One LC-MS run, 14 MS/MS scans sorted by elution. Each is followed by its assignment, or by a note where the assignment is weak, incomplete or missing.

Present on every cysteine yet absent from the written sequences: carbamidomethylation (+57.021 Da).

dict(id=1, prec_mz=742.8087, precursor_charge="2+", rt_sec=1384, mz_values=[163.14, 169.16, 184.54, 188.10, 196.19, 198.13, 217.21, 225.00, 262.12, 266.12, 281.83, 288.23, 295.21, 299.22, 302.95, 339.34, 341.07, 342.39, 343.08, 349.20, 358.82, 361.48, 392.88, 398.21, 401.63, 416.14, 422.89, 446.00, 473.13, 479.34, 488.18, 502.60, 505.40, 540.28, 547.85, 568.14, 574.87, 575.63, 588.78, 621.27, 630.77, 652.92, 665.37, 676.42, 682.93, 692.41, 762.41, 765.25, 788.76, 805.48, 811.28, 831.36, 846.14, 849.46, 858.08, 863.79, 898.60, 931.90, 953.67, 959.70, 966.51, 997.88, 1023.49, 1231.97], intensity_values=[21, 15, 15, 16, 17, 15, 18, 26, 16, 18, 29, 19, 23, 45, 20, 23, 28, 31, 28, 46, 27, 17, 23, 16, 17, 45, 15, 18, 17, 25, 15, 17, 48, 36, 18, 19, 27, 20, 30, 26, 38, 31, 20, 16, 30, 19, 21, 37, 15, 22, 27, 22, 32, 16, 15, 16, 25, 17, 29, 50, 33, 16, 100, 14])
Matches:
  GM(ox)GSLGAM(ox)DQGSADR	good
Explained peaks:
262.12	b(3)
349.20	b(4)
361.48	y(3)
505.40	y(5)
966.51	y(9)
1023.49	y(10)

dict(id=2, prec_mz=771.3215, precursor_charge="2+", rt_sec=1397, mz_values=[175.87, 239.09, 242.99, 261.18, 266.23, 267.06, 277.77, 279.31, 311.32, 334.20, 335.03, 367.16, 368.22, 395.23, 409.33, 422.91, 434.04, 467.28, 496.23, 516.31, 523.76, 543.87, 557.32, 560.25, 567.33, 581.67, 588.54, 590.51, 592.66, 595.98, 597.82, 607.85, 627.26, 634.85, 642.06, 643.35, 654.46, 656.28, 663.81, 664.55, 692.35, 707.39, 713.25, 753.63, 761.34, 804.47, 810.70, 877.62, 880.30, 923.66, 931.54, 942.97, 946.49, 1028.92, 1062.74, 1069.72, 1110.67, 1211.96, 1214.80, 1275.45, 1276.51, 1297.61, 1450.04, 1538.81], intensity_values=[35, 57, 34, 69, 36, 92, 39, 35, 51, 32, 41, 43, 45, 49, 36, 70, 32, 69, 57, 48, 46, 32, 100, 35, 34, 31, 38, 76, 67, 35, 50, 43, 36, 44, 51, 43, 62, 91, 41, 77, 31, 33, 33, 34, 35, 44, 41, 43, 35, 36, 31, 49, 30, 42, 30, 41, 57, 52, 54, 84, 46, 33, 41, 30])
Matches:
  HETVEM(ox)QM(ox)DYAR	good
Explained peaks:
239.09	a(2)
267.06	b(2)
368.22	b(3)
409.33	y(3)
467.28	b(4)
946.49	y(7)
1275.45	y(10)
1276.51	y(10) 13C

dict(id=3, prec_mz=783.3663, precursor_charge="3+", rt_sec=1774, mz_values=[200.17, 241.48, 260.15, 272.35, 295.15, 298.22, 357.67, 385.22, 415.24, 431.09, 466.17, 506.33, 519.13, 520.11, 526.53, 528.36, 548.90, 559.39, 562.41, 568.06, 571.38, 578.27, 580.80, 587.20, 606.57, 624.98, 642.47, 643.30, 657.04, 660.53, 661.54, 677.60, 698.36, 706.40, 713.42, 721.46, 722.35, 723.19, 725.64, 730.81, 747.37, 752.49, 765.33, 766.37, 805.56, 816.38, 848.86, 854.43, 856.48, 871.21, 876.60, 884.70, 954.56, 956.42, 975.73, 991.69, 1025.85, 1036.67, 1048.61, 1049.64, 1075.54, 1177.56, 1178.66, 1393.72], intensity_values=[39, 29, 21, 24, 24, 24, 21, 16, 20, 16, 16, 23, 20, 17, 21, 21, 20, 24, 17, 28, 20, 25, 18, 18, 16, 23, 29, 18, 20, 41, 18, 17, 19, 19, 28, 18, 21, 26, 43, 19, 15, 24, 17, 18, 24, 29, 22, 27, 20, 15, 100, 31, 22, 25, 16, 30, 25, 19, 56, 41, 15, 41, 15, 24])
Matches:
  AQAKPTQETSEEGDSETSTVPR	firm
Explained peaks:
200.17	b(2)
272.35	y(2)
559.39	y(5)
660.53	y(6)
661.54	y(6) 13C
725.64	b(7)
854.43	b(8)
876.60	y(8)
975.73	y(18)++
991.69	y(9)
1048.61	y(10)
1049.64	y(10) 13C
1177.56	y(11)
1178.66	y(11) 13C
1393.72	y(13)

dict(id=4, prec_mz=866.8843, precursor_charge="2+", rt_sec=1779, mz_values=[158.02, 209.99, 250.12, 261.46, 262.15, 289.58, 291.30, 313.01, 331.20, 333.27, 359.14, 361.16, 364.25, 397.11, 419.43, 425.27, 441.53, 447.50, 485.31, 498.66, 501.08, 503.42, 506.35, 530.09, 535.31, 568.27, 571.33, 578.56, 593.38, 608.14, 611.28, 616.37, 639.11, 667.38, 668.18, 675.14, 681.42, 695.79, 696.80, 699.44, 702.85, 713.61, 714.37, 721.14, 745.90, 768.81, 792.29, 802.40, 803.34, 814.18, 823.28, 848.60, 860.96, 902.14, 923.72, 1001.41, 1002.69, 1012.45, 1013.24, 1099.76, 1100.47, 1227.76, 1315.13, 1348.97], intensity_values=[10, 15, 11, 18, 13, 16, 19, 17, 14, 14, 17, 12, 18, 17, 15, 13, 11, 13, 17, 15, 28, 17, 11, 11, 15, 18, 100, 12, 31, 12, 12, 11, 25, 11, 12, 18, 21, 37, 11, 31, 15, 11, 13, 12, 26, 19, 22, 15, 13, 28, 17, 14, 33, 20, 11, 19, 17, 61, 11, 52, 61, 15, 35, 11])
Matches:
  TDSDSQSPDTQPEVAR	good
Explained peaks:
158.02	y(1)-NH3
506.35	b(5)
571.33	y(5)
616.37	b(6)-H2O
681.42	y(6)-H2O
699.44	y(6)
721.14	b(7)
1012.45	y(9)
1099.76	y(10)
1227.76	y(11)

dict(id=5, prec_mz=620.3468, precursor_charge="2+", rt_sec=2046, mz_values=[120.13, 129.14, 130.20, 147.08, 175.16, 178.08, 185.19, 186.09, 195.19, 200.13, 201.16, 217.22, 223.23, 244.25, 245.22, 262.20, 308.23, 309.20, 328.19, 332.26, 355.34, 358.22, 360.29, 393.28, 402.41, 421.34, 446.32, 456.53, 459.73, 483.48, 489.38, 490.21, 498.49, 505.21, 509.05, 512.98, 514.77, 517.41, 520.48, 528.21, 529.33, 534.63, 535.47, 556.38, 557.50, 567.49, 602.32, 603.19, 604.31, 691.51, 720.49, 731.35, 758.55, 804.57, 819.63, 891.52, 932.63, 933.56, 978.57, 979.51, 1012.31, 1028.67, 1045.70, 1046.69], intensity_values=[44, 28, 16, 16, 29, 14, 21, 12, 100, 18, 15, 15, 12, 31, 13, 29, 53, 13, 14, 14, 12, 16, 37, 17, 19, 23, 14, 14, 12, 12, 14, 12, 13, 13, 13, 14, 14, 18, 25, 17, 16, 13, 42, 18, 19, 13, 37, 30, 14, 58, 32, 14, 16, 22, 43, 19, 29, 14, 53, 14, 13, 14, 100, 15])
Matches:
  IGHIVYGAANPK	firm
Explained peaks:
129.14	y(1)-H2O
147.08	y(1)
244.25	y(2)
308.23	b(3)
358.22	y(3)
393.28	a(4)
421.34	b(4)
520.48	b(5)
535.47	y(10)++
557.50	y(6)
720.49	y(7)
819.63	y(8)
932.63	y(9)
933.56	y(9) 13C
978.57	b(10)-H2O
979.51	b(10)-H2O 13C

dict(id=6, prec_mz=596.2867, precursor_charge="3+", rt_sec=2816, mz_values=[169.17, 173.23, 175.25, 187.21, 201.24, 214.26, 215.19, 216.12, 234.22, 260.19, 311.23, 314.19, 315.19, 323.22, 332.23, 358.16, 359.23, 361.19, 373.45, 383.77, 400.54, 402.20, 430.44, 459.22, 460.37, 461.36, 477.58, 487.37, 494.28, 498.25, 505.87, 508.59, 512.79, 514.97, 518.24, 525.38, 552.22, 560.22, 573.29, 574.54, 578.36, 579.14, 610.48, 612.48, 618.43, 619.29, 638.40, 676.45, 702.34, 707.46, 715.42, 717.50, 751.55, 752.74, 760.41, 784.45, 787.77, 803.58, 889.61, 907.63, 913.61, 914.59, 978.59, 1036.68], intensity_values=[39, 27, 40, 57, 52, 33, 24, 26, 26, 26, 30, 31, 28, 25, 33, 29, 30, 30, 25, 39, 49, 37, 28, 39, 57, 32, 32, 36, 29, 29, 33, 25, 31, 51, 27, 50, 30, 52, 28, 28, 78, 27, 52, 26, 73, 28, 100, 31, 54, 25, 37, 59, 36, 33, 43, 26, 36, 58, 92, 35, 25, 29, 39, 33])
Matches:
  MGHAGAIIM(ox)GDVGTPESK	good
Explained peaks:
234.22	y(2)
460.37	y(4)
525.38	b(6)
618.43	y(6)
619.29	y(6) 13C
638.40	b(7)
717.50	y(7)
751.55	b(8)
889.61	y(9)
1036.68	y(10)

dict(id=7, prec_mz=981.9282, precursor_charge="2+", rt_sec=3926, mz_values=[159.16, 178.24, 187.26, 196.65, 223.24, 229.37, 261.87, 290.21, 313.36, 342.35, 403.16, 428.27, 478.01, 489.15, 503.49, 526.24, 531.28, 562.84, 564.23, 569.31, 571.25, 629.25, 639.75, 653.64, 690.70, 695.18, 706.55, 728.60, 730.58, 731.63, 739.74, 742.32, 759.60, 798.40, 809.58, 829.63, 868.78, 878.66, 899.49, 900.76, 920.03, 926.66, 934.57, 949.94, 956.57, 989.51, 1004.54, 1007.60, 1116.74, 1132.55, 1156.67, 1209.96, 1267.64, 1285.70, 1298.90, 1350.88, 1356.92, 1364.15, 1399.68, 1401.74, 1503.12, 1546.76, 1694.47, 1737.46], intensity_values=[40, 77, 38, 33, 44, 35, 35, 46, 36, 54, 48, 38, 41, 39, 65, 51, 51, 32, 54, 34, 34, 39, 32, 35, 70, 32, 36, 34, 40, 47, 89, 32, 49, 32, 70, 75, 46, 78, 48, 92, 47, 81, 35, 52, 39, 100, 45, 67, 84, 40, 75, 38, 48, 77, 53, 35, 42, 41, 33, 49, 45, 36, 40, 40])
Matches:
  SVTEM(ox)NEEAFASAANGYR	good
Explained peaks:
159.16	a(2)
187.26	b(2)
564.23	b(5)
809.58	y(8)
956.57	y(9)
1007.60	b(9)
1156.67	y(11)
1285.70	y(12)
1399.68	y(13)
1546.76	y(14)

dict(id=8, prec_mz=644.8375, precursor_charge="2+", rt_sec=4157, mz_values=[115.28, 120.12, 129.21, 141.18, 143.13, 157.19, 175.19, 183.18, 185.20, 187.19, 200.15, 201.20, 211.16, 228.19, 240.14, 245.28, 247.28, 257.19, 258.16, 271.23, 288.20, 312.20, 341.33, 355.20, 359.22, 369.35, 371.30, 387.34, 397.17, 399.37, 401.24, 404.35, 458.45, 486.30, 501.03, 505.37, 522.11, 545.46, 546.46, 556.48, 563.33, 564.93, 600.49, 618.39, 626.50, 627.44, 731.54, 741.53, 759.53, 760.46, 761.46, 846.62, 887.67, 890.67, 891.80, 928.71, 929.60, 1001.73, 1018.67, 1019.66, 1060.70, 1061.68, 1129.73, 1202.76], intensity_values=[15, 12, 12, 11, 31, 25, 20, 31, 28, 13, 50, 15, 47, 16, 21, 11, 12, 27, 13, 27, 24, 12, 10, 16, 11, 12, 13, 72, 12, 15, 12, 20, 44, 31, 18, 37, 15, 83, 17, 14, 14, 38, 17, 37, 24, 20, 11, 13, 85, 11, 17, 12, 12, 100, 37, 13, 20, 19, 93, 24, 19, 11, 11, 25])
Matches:
  AAQQMDVSGLLR	firm
Explained peaks:
115.28	a(2)
143.13	b(2)
157.19	y(1)-H2O
175.19	y(1)
271.23	b(3)
288.20	y(2)
371.30	a(4)
399.37	b(4)
401.24	y(3)
458.45	y(4)
545.46	y(5)
546.46	y(5) 13C
626.50	y(6)-H2O
741.53	y(7)-H2O
759.53	y(7)
760.46	y(7) 13C
890.67	y(8)
891.80	y(8) 13C
1018.67	y(9)
1019.66	y(9) 13C

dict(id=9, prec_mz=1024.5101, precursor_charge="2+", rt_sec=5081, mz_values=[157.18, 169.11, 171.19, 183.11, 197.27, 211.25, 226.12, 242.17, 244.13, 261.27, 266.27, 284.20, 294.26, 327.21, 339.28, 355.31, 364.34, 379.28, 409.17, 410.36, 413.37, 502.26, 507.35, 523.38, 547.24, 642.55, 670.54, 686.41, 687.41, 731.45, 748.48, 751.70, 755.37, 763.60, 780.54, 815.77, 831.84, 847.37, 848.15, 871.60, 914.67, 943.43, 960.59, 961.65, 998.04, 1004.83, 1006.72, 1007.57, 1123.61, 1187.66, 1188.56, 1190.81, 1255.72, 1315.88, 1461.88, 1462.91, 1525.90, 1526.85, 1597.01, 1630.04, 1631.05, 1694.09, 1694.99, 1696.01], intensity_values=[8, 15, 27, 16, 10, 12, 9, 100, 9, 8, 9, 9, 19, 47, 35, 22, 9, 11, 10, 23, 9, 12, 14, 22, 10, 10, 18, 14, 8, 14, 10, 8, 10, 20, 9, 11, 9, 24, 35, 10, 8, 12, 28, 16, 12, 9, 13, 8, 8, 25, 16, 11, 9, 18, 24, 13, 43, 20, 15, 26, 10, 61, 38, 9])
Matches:
  LGAIPAPIQYPM(ox)GAENDFK	firm
Explained peaks:
171.19	b(2)
242.17	b(3)
294.26	y(2)
327.21	a(4)
355.31	b(4)
409.17	y(3)
523.38	y(4) or b(6)
780.54	y(7)
1006.72	b(10)-H2O
1007.57	b(10)-H2O 13C
1187.66	y(10)
1188.56	y(10) 13C
1315.88	y(11)
1525.90	y(13) or b(15)
1597.01	y(14)
1694.09	y(15)
1694.99	y(15) 13C

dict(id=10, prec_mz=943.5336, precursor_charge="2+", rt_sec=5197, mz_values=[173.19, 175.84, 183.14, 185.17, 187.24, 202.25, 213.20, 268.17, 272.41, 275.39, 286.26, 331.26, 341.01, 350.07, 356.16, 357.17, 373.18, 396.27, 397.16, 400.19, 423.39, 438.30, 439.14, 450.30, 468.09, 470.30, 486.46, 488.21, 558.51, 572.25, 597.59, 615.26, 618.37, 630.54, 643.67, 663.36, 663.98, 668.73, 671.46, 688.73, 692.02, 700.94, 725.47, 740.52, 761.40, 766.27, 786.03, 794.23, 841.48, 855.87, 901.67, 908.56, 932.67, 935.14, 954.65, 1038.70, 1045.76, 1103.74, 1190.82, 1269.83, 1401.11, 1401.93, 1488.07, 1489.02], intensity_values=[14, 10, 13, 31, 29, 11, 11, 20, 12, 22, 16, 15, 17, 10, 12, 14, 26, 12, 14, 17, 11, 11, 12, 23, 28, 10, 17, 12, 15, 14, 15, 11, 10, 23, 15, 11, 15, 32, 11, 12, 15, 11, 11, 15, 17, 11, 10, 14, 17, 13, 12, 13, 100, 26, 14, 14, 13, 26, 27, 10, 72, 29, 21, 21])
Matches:
  IATISPLSGSSSNLGLQIK	good
Explained peaks:
185.17	b(2)
268.17	b(3)-H2O
286.26	b(3)
486.46	b(5)
558.51	y(5)
668.73	a(7)
671.46	y(6)
1103.74	y(11)
1190.82	y(12)
1401.11	y(14)
1401.93	y(14) 13C
1488.07	y(15)
1489.02	y(15) 13C

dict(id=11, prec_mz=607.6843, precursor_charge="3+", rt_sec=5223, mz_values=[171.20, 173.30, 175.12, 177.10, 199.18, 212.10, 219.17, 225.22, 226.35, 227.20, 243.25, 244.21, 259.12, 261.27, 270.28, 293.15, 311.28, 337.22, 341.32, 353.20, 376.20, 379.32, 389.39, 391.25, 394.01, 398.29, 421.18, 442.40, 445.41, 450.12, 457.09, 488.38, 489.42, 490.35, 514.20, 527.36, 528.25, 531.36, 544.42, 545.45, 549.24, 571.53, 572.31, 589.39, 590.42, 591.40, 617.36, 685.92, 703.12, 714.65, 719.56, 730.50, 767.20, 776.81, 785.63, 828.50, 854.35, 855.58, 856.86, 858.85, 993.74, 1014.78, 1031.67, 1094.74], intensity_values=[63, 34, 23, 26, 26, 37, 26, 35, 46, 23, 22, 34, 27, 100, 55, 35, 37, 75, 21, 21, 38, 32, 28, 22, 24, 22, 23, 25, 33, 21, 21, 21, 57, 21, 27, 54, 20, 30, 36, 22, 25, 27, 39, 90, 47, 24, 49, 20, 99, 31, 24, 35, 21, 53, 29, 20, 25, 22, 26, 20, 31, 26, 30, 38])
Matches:
  LGVFPNVTHAAGLVAINK	firm
Explained peaks:
171.20	b(2)
243.25	y(2)-H2O
261.27	y(2)
270.28	b(3)
445.41	y(4)
544.42	y(5)
703.12	y(14)++
714.65	y(7)
776.81	y(15)++
785.63	y(8)
828.50	b(8)
993.74	y(10)
1094.74	y(11)

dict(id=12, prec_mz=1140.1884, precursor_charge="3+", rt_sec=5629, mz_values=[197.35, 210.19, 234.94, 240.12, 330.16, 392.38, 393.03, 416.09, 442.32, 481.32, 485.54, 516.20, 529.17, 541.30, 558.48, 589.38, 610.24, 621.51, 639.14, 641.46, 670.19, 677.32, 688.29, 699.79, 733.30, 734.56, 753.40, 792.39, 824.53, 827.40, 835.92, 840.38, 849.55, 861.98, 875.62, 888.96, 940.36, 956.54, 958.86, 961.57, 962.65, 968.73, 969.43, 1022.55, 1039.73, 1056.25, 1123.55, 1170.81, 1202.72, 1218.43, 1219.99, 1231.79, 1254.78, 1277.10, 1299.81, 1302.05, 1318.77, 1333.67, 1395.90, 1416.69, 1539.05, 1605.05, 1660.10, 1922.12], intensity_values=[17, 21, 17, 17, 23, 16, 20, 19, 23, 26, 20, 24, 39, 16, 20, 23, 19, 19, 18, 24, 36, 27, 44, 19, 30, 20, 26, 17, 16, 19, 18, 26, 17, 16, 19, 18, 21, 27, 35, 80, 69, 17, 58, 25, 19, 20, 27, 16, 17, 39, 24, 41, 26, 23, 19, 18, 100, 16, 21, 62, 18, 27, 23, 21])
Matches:
  LSELNNDAQYNLNDTSMYNPVGAAAYGVNGDK	tentative
Explained peaks:
330.16	b(3)
589.38	y(6)
688.29	b(12)++
840.38	b(8)-NH3
956.54	y(19)-H2O++
1022.55	y(11)
1218.43	y(13) or b(22)-H2O++

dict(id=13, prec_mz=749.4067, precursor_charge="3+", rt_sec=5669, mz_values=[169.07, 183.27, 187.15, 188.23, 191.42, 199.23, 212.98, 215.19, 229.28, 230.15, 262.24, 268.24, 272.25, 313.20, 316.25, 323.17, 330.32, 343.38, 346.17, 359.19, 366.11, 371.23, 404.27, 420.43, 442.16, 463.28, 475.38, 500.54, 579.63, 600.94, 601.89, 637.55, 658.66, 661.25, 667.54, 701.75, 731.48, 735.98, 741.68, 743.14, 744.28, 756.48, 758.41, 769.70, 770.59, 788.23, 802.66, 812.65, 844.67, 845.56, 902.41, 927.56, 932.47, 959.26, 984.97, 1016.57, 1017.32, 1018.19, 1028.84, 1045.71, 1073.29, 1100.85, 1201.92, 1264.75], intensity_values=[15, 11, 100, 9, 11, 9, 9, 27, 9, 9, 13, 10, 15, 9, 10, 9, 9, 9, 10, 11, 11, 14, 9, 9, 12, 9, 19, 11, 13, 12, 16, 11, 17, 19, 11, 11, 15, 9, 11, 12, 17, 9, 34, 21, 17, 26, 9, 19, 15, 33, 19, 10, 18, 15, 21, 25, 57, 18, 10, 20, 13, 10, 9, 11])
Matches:
  LM(ox)ALLNLKTGDTIDVGDATLR	tentative
  LAAGELSGIVGVSTSEASEKLAR selected as M+1	speculative
Explained peaks for the leading candidate:
371.23	y(3)-H2O
667.54	y(13)++
731.48	y(7) or y(14)++
758.41	b(14)++
788.23	y(15)++

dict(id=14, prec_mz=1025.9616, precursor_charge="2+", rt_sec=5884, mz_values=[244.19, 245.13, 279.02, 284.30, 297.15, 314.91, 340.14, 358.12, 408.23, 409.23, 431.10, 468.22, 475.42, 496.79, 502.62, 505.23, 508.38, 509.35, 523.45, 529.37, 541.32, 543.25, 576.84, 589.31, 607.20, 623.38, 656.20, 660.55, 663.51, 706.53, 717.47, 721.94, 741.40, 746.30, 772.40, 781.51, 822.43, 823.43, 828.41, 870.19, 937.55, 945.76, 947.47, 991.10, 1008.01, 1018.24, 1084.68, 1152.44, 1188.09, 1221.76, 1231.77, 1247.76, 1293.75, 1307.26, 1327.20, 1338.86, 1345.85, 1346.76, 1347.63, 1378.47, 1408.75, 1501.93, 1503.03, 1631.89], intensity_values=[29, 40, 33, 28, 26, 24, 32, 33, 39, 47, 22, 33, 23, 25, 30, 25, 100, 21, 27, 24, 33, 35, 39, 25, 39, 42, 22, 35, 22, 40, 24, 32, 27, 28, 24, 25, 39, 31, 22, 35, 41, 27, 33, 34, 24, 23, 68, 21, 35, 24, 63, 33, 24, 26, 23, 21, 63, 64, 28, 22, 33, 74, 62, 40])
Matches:
  AAYDEGVNFFDQADVYAR	firm
Explained peaks:
409.23	y(3)
508.38	y(4)
509.35	y(4) 13C
543.25	y(9)++
589.31	b(6)-H2O
607.20	b(6)
623.38	y(5)
706.53	b(7)
822.43	y(7)
937.55	y(8)
1084.68	y(9)
1231.77	y(10)
1345.85	y(11)
1346.76	y(11) 13C
1501.93	y(13)
1503.03	y(13) 13C

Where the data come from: Protein cleavage by trypsin. Fragmentation | HCD. The fragment scans are low resolution (about ±0.5 m/z).